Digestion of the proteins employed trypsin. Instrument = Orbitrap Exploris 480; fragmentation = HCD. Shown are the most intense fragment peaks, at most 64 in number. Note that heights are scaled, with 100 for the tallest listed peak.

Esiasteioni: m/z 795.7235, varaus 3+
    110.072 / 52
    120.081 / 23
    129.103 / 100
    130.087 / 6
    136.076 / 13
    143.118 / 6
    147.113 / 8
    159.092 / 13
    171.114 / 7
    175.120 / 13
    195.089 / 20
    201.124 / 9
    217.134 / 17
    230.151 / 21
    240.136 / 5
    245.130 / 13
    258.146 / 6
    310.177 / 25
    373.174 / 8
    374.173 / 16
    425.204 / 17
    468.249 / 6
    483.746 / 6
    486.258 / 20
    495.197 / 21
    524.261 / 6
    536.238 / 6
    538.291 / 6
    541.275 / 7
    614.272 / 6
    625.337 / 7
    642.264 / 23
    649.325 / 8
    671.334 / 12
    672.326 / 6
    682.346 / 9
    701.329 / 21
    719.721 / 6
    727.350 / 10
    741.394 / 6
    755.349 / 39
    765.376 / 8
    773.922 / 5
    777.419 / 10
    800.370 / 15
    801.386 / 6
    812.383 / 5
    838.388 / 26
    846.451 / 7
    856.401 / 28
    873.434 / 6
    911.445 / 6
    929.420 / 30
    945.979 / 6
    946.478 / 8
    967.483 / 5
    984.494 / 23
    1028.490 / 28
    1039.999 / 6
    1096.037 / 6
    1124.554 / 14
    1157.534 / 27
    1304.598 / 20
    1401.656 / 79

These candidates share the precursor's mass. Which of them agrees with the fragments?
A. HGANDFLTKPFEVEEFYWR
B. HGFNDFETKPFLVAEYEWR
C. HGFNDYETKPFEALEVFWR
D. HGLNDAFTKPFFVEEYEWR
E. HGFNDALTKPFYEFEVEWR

HGANDFLTKPFEVEEFYWR (A). How many b and y ions match? 21 for A, 4 for B, 4 for C, 13 for D and 14 for E.

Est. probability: 99%
Peaks accounted for: 1401.66 y10 | 110.07 imm(H) | 755.35 b7 | 929.42 y6 | 856.40 b8 | 1028.49 y7 | 1157.53 y8 | 838.39 b8-18 | 120.08 imm(F) | 984.49 b9 | 642.26 b6 | 495.20 b5 | 701.33 y10^2 | 230.15 int(TK) | 195.09 b2 | 1304.60 y9 | 217.13 int(PF-28) | 374.17 int(PFE) | 800.37 y5 | 1124.55 y18^2 | 159.09 imm(W) | 175.12 y1 | 136.08 imm(Y) | 245.13 int(PF) | 671.33 y4 | 765.38 y11^2 | 946.48 y14^2 M+1 | 541.28 b10^2 | 483.75 b9-18^2 | 524.26 y3 | 1096.04 y17^2 | 945.98 y14^2 | 614.27 a6 | 967.48 b9-17